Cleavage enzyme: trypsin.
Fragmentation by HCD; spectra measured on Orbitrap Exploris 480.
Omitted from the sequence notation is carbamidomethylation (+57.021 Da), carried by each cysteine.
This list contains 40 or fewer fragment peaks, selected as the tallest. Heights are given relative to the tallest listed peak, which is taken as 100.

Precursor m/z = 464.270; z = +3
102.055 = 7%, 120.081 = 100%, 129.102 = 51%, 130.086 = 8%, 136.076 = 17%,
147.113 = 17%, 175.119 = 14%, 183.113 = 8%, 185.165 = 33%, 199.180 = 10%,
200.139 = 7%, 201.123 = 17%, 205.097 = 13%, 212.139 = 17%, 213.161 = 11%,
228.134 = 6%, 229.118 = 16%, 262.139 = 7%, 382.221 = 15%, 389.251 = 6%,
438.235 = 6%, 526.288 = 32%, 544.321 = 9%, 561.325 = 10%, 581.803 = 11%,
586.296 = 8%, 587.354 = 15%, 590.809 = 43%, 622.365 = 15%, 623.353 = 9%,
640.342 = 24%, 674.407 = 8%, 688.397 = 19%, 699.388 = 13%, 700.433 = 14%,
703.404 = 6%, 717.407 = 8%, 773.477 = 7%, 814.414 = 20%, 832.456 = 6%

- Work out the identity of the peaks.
  147.113 y1; 262.139 y2; 561.325 y5; 674.407 y6; 773.477 y7; 544.321 y10²⁺; 622.365 y12²⁺; 205.097 b2; 129.102 y1-H2O; 130.086 y1-NH3; 699.388 b7-H2O; 228.134 int. GVA; 120.081 immonium F

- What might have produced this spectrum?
  FGVADKVLSVLDK
Estimated probability: 99%

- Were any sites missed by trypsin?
  1 missed, following K6.

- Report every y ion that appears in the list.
  y1, y2, y5, y6, y7, y10 and y12.

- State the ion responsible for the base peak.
  The ion immonium F accounts for m/z 120.081: the immonium ion of phenylalanine.

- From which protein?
  Lactaldehyde reductase (fucO, A0A6N2U182, Bacteroides intestinalis), residues 95 to 107 (not unique: other genes encoding it, 3).